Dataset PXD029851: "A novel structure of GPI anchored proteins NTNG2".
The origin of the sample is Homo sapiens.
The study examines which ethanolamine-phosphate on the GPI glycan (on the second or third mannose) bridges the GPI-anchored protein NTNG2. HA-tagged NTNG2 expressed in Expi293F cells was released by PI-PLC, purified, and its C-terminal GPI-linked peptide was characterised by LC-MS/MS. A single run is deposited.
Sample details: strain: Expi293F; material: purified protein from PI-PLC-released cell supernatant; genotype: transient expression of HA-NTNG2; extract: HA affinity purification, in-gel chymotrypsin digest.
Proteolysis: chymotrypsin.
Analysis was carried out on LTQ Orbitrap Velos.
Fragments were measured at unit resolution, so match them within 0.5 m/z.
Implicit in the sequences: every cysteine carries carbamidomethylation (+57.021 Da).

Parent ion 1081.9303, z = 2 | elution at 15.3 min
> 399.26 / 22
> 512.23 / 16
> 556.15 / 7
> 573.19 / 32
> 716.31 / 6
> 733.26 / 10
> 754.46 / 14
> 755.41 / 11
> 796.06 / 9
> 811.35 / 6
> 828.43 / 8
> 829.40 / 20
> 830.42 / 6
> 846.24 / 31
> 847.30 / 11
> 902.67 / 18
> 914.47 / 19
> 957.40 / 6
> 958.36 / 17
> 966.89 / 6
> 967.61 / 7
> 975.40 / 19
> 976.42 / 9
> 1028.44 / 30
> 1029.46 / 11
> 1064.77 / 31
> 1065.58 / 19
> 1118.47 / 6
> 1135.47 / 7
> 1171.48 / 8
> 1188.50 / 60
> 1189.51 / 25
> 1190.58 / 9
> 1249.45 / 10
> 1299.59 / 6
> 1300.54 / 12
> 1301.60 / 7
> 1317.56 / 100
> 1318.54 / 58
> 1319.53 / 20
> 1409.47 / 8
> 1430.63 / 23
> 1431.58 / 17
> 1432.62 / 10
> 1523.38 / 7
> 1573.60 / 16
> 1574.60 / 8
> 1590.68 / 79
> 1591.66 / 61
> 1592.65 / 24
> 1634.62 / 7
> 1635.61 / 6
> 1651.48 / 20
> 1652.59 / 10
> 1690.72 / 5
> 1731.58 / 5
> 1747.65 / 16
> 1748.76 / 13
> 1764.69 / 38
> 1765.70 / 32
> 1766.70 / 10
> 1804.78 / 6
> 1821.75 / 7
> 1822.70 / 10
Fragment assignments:
  399.26 y4
  512.23 y5
  754.46 y7
  914.47 y8
  1028.44 y9
  1188.50 y10
  1317.56 y11
  1430.63 y12
  1590.68 y13
  796.06 y13++
  902.67 y15++
  966.89 y16++
  573.19 b5
  733.26 b6
  846.24 b7
  975.40 b8
  1135.47 b9
  1249.45 b10
  1409.47 b11
  1651.48 b13
  1764.69 b14
  1821.75 b15
  1171.48 y10-NH3
  1299.59 y11-H2O
  1300.54 y11-NH3
  1573.60 y13-NH3
  556.15 b5-NH3
  716.31 b6-NH3
  828.43 b7-H2O
  829.40 b7-NH3
  957.40 b8-H2O
  958.36 b8-NH3
  1118.47 b9-NH3
  1634.62 b13-NH3
  1747.65 b14-NH3
  1804.78 b15-NH3
  830.42 b7-NH3 isotope
  847.30 b7 isotope
  976.42 b8 isotope
  1029.46 y9 isotope
  1189.51 y10 isotope
  1301.60 y11-NH3 isotope
  1318.54 y11 isotope
  1431.58 y12 isotope
  1574.60 y13-NH3 isotope
  1591.66 y13 isotope
  1635.61 b13-NH3 isotope
  1652.59 b13 isotope
  1748.76 b14-NH3 isotope
  1765.70 b14 isotope
Assignment: DDENVCIECNCNQIGSVH (confidence 0.99)
Modifications: only the fixed ones; Formula: C83H131N27O35S3; Calculated monoisotopic mass: 2161.8463 Da; Share of listed intensity explained: 85%; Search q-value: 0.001; Protein match: Netrin-G2 (NTNG2, Q96CW9); Neutral mass: 2161.846 Da; Termini: one end was not made by the enzyme; Order not fixed by the main ion series: N4-V5, N12-Q13, S16-H18